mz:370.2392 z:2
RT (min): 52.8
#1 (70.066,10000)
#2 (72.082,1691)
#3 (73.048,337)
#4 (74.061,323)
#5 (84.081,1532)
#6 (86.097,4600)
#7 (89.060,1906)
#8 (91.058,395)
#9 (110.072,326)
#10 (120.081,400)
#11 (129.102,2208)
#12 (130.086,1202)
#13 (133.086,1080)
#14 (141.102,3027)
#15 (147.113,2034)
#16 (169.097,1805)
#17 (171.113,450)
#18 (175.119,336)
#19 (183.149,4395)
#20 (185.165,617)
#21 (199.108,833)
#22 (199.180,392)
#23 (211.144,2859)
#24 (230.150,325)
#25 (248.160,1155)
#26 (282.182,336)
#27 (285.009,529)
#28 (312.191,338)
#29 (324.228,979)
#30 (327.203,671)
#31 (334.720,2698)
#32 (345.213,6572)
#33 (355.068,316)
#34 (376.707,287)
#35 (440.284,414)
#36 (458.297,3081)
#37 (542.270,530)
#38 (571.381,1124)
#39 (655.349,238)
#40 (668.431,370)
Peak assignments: 147.113 [y1 +K], 248.160 [y2 +T], 345.213 [y3 +P], 458.297 [y4 +L], 571.381 [y5 +I], 668.431 [y6 +P], 334.720 [y6^2], 169.097 [b2 +AP], 282.182 [b3 +I], 129.102 [y1-H2O], 130.086 [y1-NH3], 230.150 [y2-H2O], 327.203 [y3-H2O], 440.284 [y4-H2O], 141.102 [a2], 171.113 [int. PT-CO], 183.149 [int. PI-CO], 199.108 [int. PT], 211.144 [int. PI], 312.191 [int. LPT], 324.228 [int. PIL], 70.066 [Imm-P], 74.061 [Imm-T], 84.081 [Imm-K-NH3], 86.097 [Imm-L/I]
Matches:
1. APILPTK (confidence 99%)
Molecular formula: C35H62N8O9 | Monoisotopic mass: 738.4640 Da | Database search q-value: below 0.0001 | Neutral mass: 738.464 Da

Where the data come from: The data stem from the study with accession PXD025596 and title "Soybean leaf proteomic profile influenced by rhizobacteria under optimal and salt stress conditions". Species sampled: Glycine max. The sample: material: leaf; setting: growth chamber, vermiculite; time: 28 days after planting. Proteolysis was carried out with trypsin. Acquisition was done on Q Exactive HF.